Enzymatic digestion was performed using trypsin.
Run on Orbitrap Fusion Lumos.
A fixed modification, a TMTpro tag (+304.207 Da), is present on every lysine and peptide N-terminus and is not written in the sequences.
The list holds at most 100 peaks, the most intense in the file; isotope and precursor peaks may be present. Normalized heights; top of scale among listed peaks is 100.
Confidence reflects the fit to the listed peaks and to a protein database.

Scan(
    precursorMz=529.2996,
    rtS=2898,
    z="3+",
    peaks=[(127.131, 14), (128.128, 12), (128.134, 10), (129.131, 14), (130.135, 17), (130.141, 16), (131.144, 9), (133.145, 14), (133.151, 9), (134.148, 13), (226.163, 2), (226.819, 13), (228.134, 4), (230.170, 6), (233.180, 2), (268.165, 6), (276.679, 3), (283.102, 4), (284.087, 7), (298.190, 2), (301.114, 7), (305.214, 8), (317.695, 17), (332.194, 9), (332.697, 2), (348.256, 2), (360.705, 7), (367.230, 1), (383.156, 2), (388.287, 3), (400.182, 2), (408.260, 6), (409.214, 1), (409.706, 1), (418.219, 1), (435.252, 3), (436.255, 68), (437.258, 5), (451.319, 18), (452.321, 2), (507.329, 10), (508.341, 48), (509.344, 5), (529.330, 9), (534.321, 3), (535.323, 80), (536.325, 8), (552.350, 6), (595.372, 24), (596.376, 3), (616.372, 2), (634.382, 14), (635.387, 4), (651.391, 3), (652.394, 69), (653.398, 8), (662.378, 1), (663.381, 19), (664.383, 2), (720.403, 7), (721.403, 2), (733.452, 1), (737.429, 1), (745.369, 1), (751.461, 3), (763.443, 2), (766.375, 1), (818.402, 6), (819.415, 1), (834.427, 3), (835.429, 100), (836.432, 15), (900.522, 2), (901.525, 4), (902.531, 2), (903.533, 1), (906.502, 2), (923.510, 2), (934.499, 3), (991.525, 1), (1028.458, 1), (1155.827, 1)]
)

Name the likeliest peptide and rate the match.
MVQGDVGSGK 99%

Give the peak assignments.
y1 (451.319); y1^2+ (226.163); y2 (508.341); y3 (595.372); y3^2+ (298.190); y4 (652.394); y5 (751.461); y7 (923.510); b1 (436.255); b2 (535.323); b3 (663.381); b4 (720.403); b5 (835.429); b6 (934.499); b7 (991.525); y4-H2O (634.382); y4-H2O^2+ (317.695); y5-H2O (733.452); y5-H2O^2+ (367.230); b5-NH3 (818.402); a1 (408.260); a2 (507.329); a6 (906.502); int VQ (228.134); int QGD (301.114); int VQGD (400.182); tag ion (305.214); reporter ion (127.131); reporter ion (128.128); reporter ion (128.134); reporter ion (129.131); reporter ion (130.135); reporter ion (130.141); reporter ion (131.144); reporter ion (133.145); reporter ion (133.151); reporter ion (134.148); b1 isotope (437.258); y1 isotope (452.321); y2 isotope (509.344); b2 isotope (536.325); y3 isotope (596.376); y4-H2O isotope (635.387); y4 isotope (653.398); b3 isotope (664.383); b4 isotope (721.403); b5 isotope (836.432)

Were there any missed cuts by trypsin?
Zero.

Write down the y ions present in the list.
y1, y2, y3, y4, y5 and y7.